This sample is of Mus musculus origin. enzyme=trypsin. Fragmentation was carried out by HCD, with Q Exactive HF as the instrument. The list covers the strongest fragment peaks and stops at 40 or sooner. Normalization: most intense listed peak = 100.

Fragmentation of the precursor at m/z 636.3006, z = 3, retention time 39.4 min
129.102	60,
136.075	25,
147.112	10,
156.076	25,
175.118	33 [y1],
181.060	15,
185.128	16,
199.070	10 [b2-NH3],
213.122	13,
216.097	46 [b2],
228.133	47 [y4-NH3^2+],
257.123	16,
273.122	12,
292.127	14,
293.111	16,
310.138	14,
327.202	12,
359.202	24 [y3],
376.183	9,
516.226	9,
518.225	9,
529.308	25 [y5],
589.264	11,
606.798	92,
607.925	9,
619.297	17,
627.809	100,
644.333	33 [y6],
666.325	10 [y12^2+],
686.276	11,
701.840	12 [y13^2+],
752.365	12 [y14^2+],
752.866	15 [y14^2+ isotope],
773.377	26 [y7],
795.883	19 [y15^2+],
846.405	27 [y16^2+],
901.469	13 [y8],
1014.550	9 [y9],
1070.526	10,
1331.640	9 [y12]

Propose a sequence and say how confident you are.
SQTSTADSDLKEDGIPSR
Assignment confidence: 99%